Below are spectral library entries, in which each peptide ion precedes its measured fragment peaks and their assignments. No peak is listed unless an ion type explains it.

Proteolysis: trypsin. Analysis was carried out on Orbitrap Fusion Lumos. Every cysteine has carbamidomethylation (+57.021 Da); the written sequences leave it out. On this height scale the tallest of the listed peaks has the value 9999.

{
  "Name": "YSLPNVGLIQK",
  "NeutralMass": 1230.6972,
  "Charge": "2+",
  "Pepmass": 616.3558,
  "mass_to_charge": [101.071, 129.102, 136.076, 147.113, 223.107, 233.092, 251.102, 257.159, 258.141, 275.171, 311.171, 368.190, 388.255, 481.276, 501.338, 558.360, 594.361, 657.428, 771.472, 851.496, 868.523, 981.607, 1068.638],
  "intensity": [499, 246, 1577, 396, 1094, 1324, 1643, 221, 434, 488, 639, 272, 573, 1130, 213, 1479, 1000, 1038, 927, 839, 9999, 1030, 489],
  "ann": ["immonium Q", "y1-H2O", "immonium Y", "y1", "a2", "b2-H2O", "b2", "y2-H2O", "y2-NH3", "y2", "PNV internal", "PNVG internal", "y3", "PNVGL internal", "y4", "y5", "PNVGLI internal", "y6", "y7", "y8-NH3", "y8", "y9", "y10"]
}
Posterior probability: 99%

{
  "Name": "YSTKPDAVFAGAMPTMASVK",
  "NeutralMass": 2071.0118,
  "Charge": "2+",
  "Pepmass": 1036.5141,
  "mass_to_charge": [104.053, 129.102, 136.075, 147.112, 212.138, 230.149, 233.091, 284.122, 333.215, 334.137, 383.192, 401.186, 404.251, 535.287, 569.277, 733.389, 864.431, 935.485, 954.983, 992.485, 1063.521, 1210.577, 1339.648, 1592.769],
  "intensity": [507, 9999, 651, 1064, 2905, 4001, 1535, 2766, 1564, 1526, 1603, 1341, 1311, 678, 1022, 7675, 1429, 698, 674, 3689, 1415, 2617, 795, 3271],
  "ann": ["immonium M", "y1-H2O", "immonium Y", "y1", "TK-H2O internal", "TK internal", "b2-H2O", "PDA internal", "y3", "b3-H2O", "PDAV internal", "AMPT internal", "y4", "y5", "b11(2+)", "y7", "y8", "y9", "y19(2+)", "y10", "y11", "y12", "b13", "y16"]
}
Posterior probability: 99%

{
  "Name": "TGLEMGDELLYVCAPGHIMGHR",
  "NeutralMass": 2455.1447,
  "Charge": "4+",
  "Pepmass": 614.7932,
  "mass_to_charge": [110.071, 131.081, 133.043, 136.076, 141.066, 159.076, 169.097, 175.119, 204.080, 215.139, 232.075, 235.144, 243.133, 249.159, 260.106, 263.139, 272.160, 277.154, 292.140, 302.097, 369.200, 401.201, 423.169, 433.138, 488.250, 500.238, 686.277, 704.287, 750.380, 807.404, 815.323, 833.331, 887.430, 904.455, 928.410, 946.422, 975.492, 1118.503, 1135.521, 1234.595, 1397.652],
  "intensity": [489, 363, 536, 3596, 242, 1277, 248, 1066, 892, 239, 423, 1460, 266, 549, 477, 671, 406, 554, 588, 284, 591, 499, 611, 286, 432, 1516, 298, 481, 1428, 1389, 490, 977, 423, 9999, 315, 587, 1467, 437, 3137, 1053, 695],
  "ann": ["immonium H", "a2", "immonium C(cam)", "immonium Y", "b2-H2O", "b2", "AP internal", "y1", "CA-CO internal", "LE-CO internal", "CA internal", "YV-CO internal", "LE internal", "LY-CO internal", "VC internal", "YV internal", "b3", "LY internal", "PGH internal", "GDE internal", "y3", "b4", "YVC internal", "EMGD internal", "y9(2+)", "y4", "b7-H2O", "b7", "y6", "y7", "b8-H2O", "b8", "y8-NH3", "y8", "b9-H2O", "b9", "y9", "y10-NH3", "y10", "y11", "y12"]
}
Posterior probability: 99%

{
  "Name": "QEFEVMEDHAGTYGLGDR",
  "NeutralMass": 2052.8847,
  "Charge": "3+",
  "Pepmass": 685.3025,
  "mass_to_charge": [102.055, 110.071, 120.081, 129.066, 136.076, 175.119, 209.103, 230.113, 240.098, 241.080, 249.123, 253.093, 258.108, 277.118, 347.167, 376.186, 388.149, 516.207, 517.193, 517.273, 615.274, 680.335, 781.381, 838.404, 875.358, 909.441, 990.383, 1046.499, 1127.442, 1143.509, 1161.527, 1255.512, 1272.554, 1290.568, 1403.600, 1421.608, 1502.669, 1520.678, 1631.709, 1649.719, 1796.787],
  "intensity": [577, 3430, 5595, 477, 579, 2085, 478, 1372, 1481, 831, 1024, 673, 1266, 3916, 820, 776, 1744, 825, 870, 2051, 981, 1900, 1493, 9999, 701, 8129, 2837, 5239, 1620, 771, 3110, 526, 1251, 2549, 1023, 6708, 723, 4184, 1695, 1693, 2458],
  "ann": ["immonium E", "immonium H", "immonium F", "AG internal", "immonium Y", "y1", "HA internal", "a2", "b2-H2O", "b2-NH3", "EF-CO internal", "DH internal", "b2", "EF internal", "y3", "FEV internal", "b3-NH3", "b4-H2O", "b4-NH3", "y5", "b5-H2O", "y6", "y7", "y8", "b7-H2O", "y9", "b8-H2O", "y10", "b9-H2O", "y11-H2O", "y11", "b11-H2O", "y12-H2O", "y12", "y13-H2O", "y13", "y14-H2O", "y14", "y15-H2O", "y15", "y16"]
}
Posterior probability: 99%

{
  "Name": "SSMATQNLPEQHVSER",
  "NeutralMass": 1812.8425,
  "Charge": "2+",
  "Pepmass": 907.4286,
  "mass_to_charge": [104.052, 175.118, 230.113, 243.107, 288.101, 306.110, 344.156, 377.146, 391.191, 460.187, 478.197, 490.261, 491.242, 492.217, 627.317, 719.351, 755.377, 833.379, 884.421, 963.468, 964.445, 981.472, 1094.549, 1208.604, 1319.635, 1336.654, 1437.698],
  "intensity": [913, 400, 472, 285, 1029, 503, 286, 430, 773, 311, 329, 702, 360, 409, 640, 359, 745, 315, 319, 257, 298, 9999, 1720, 2495, 554, 864, 732],
  "ann": ["immonium M", "y1", "TQ internal", "QN internal", "b3-H2O", "b3", "TQN internal", "b4", "y3", "b5-H2O", "b5", "y4", "y8(2+)", "PEQH internal", "y5", "y12(2+)", "y6", "b8", "y7", "y8-H2O", "y8-NH3", "y8", "y9", "y10", "y11-NH3", "y11", "y12"]
}
Posterior probability: 99%

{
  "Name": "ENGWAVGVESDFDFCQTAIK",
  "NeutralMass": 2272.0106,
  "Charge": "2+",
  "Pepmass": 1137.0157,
  "mass_to_charge": [120.080, 129.102, 130.086, 147.112, 159.092, 216.113, 226.082, 244.108, 258.124, 260.197, 263.102, 283.103, 289.097, 301.114, 308.107, 315.145, 331.235, 358.150, 372.135, 378.128, 390.143, 429.186, 432.279, 459.199, 461.177, 469.180, 487.192, 530.237, 540.219, 541.210, 558.232, 560.341, 720.372, 867.432, 982.456, 1129.535, 1460.625, 1616.734],
  "intensity": [1017, 1935, 988, 1840, 9288, 1341, 4413, 2715, 1411, 1966, 910, 3987, 2010, 5073, 994, 2397, 1714, 2019, 1200, 920, 1277, 2171, 3850, 1775, 1835, 9999, 2044, 1737, 2827, 5441, 3880, 2545, 5604, 2738, 1639, 4289, 885, 1373],
  "ann": ["immonium F", "y1-H2O", "y1-NH3", "y1", "immonium W", "GW-CO internal", "b2-H2O", "GW internal", "WA internal", "y2", "DF internal", "b3-H2O", "CQ internal", "b3", "FC internal", "GWA internal", "y3", "NGW internal", "CQT-H2O internal", "DFD internal", "CQT internal", "NGWA internal", "y4", "a4", "CQTA internal", "b4-H2O", "b4", "a5", "b5-H2O", "b5-NH3", "b5", "y5", "y6", "y7", "y8", "y9", "y12", "y14"]
}
Posterior probability: 99%